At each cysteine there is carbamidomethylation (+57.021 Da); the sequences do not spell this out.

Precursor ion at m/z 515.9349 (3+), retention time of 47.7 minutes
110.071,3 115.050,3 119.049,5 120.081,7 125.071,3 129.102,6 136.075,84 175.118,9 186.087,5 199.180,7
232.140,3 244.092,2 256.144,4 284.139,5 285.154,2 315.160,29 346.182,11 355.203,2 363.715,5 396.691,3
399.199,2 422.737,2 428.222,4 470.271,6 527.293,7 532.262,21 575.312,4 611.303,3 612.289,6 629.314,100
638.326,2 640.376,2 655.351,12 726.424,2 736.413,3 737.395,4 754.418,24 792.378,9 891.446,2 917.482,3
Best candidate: GGLK[GG]GQVYPWGNR
Posterior probability: 0.99
Other possibilities: n/a
Theoretical neutral mass: 1544.7848 Da; Share of listed intensity explained: 87%; Cleavages seen: 9 of 12; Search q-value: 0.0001; Taxon: Mus musculus; Residues whose order the peaks leave open: L3-K4, G11-N12
Peak annotations:
175.118	y1 +R
346.182	y3 +GN
532.262	y4 +W
629.314	y5 +P
315.160	y5++
792.378	y6 +Y
396.691	y6++
891.446	y7 +V
115.050	b2 +GG
470.271	b4 +LK[GG]
527.293	b5 +G
655.351	b6 +Q
754.418	b7 +V
917.482	b8 +Y
612.289	y5-NH3
638.326	b6-NH3
736.413	b7-H2O
737.395	b7-NH3
726.424	a7
186.087	GQ internal
256.144	PW-CO internal
284.139	PW internal
285.154	GQV internal
428.222	K[GG]GQ internal
136.075	imm Y

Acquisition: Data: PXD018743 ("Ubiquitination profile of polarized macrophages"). The sample was sourced from Mus musculus. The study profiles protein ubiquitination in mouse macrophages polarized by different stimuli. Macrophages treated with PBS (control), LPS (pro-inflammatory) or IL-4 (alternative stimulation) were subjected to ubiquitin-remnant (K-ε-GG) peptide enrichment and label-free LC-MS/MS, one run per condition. The sample: material: macrophages; treatment: vehicle (PBS); extract: K-ε-GG ubiquitin remnant peptide enrichment. Digestion protease: trypsin. Precursors were fragmented using HCD; instrument: Q Exactive.